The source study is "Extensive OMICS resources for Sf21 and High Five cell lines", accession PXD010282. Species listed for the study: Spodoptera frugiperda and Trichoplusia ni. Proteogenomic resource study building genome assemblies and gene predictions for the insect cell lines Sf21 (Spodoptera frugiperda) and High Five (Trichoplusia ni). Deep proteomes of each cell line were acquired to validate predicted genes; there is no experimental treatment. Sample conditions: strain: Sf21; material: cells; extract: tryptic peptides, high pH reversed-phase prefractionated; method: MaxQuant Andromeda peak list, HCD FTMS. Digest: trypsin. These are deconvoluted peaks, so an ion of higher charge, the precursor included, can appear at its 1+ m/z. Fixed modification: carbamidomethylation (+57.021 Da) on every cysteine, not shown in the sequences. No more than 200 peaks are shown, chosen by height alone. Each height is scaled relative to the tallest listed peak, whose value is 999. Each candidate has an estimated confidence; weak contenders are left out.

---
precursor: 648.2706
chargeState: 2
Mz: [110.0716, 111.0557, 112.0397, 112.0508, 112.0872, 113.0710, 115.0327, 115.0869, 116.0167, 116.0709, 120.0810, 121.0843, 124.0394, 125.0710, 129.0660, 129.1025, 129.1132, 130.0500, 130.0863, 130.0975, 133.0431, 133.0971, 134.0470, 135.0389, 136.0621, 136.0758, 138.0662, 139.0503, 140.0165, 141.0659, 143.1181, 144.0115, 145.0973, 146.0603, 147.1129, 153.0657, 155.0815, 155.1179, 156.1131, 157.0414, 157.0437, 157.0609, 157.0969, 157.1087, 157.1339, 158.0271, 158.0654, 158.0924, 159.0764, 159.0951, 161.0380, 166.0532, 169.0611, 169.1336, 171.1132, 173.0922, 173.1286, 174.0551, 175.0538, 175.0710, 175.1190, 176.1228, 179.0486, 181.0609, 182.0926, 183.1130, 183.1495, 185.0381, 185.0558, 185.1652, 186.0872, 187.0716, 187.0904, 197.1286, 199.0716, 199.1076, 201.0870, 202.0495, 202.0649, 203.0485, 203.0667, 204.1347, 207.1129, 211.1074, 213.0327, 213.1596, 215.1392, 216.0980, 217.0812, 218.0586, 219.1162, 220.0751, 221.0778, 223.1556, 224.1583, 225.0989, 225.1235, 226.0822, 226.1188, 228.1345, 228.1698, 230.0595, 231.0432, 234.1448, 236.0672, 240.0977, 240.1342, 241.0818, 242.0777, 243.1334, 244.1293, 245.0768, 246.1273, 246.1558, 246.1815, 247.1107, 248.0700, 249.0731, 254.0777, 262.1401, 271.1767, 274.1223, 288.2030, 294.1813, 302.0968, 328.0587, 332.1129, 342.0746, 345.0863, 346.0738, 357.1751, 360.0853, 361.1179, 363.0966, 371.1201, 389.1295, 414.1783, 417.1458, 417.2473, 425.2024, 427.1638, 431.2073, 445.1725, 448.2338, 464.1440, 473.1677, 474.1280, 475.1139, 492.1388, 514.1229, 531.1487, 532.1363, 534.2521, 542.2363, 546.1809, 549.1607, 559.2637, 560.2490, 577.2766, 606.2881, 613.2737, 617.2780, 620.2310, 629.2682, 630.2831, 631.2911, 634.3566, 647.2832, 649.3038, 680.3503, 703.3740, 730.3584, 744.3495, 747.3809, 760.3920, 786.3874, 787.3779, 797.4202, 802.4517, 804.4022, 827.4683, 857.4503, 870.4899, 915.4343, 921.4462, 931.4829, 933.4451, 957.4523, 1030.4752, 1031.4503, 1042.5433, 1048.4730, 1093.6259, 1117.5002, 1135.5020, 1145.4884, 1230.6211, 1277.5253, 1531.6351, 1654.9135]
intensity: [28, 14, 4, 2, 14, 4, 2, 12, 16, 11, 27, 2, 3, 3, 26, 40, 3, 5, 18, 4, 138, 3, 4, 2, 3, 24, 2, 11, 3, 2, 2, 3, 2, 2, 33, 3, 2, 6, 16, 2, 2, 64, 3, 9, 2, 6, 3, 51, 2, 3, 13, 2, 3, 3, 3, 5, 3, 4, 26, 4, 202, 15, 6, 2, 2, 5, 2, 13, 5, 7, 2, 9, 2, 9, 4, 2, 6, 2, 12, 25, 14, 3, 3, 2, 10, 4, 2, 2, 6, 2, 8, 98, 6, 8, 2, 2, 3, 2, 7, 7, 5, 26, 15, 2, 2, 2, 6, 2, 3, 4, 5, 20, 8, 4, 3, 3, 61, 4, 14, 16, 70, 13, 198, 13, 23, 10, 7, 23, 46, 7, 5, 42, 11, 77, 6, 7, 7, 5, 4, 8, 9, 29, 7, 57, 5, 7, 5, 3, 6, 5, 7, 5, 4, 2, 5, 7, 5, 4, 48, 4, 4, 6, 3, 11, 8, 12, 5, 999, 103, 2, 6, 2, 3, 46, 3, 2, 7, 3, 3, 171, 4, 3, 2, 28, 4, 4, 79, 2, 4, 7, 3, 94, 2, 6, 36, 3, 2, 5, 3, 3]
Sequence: CSDEGVAECLR (prob. 0.99)
Modified residues: only the fixed ones | Molecular formula: C49H82N16O21S2 | Monoisotopic mass: 1294.5282 Da | Mass error: -1.2 ppm | Bonds covered: 9 of 10 | Order not fixed by the main ion series: V6-A7
Annotated peaks:
ion	m/z
immonium R-NH3	112.0872
internal-GV-CO	129.1025
immonium R	129.1132
a1	133.0431
a1 iso1	134.0470
internal-VA-CO	143.1181
internal-GV	157.0969
y1-H2O	157.1087
y1-NH3	158.0924
internal-EG-CO	159.0764
y1-NH3 iso1	159.0951
internal-EG-H2O	169.0611
internal-VA	171.1132
internal-AE-CO	173.0922
internal-SD-CO	175.0710
y1	175.1190
y1 iso1	176.1228
internal-SD-H2O	185.0558
internal-EG	187.0716
internal-AE	201.0870
internal-SD	203.0667
internal-DE-CO	217.0812
a2	220.0751
a2 iso1	221.0778
internal-GVA	228.1345
b2-H2O	230.0595
internal-DE	245.0768
internal-CL-CO	246.1273
b2	248.0700
b2 iso1	249.0731
y2-NH3	271.1767
internal-CL	274.1223
y2	288.2030
internal-DEG	302.0968
b3-H2O	345.0863
internal-EGVA	357.1751
internal-AEC	361.1179
b3	363.0966
internal-SDEG	389.1295
y3-NH3	431.2073
y3	448.2338
a4	464.1440
b4-H2O	474.1280
b4	492.1388
b5-H2O	531.1487
b5	549.1607
y4-H2O	559.2637
y4-NH3	560.2490
y4	577.2766
y5-NH3	631.2911
y6-NH3	730.3584
y6	747.3809
y7-H2O	786.3874
y7-NH3	787.3779
y7	804.4022
y8-H2O	915.4343
y8	933.4451
y9-NH3	1031.4503
y9	1048.4730
y10-H2O	1117.5002
y10	1135.5020